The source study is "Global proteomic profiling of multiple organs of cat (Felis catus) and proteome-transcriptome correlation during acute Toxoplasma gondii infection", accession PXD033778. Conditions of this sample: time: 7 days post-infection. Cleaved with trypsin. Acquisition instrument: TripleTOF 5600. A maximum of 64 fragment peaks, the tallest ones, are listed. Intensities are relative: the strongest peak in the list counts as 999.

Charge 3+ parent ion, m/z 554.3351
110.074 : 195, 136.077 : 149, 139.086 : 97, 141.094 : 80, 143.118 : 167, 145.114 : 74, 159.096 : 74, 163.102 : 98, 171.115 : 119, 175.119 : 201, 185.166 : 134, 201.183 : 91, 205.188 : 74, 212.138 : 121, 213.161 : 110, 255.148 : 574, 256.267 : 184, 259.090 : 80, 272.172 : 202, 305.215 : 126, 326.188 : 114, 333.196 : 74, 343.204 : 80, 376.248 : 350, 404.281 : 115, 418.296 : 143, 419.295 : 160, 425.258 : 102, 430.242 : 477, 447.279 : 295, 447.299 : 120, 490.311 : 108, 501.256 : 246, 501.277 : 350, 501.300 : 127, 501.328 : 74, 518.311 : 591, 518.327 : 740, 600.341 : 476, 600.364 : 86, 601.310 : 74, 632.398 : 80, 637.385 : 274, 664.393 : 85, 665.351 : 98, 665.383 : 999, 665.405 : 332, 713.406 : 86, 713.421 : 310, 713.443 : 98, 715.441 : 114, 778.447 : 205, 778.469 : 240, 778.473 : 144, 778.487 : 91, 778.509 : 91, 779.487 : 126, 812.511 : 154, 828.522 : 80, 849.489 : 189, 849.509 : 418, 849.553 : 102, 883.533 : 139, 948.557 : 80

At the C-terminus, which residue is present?
R (arginine).

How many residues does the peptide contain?
Number of residues: 14.

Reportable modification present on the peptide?
Modified: yes (an iTRAQ 8-plex tag on the N-terminus).

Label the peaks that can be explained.
y1 +R at 175.12 | y2 +P at 272.17 | y3 +A at 343.20 | y4 +S at 430.24 | y5 +A at 501.28 | y6 +V at 600.34 | y7 +L at 713.42 | y8 +V at 812.51 | y9 +A at 883.53 | b1 +(itraq8)-A at 376.25 | b2 +A at 447.28 | b3 +A at 518.33 | b4 +F at 665.38 | b5 +L at 778.47 | b6 +A at 849.51 | y2-NH3 at 255.15 | y3-NH3 at 326.19 | a2 at 419.30 | int VL-CO at 185.17 | int VL at 213.16

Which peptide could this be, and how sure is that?
(itraq8)-AAAFLAVLVASAPR (very strong)

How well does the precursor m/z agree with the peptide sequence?
The computed m/z is 554.3399; the error is therefore -8.7 ppm.

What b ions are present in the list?
b1, b2, b3, b4, b5 and b6.

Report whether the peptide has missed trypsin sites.
None present.